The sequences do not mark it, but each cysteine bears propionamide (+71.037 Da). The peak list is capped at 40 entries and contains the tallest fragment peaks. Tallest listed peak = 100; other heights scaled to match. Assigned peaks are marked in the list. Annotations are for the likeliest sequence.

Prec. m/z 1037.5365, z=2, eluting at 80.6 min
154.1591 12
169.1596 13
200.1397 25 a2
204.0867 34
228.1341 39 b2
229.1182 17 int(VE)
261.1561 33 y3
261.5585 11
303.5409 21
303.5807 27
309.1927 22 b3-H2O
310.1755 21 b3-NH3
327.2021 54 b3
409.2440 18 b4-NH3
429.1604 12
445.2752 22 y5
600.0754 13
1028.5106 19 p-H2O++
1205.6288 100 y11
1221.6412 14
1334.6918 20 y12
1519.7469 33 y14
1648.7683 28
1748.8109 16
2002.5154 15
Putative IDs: {"QVVVEGQEPANFW[Dioxidation]LALGGK": "35%"}

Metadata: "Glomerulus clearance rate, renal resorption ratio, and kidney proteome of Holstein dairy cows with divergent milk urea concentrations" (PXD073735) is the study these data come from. The sample was taken from Bos taurus. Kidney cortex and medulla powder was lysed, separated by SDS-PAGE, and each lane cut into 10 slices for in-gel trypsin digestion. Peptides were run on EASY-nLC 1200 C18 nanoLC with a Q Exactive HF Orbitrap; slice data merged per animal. Digestion: trypsin. Data acquired on Q Exactive HF.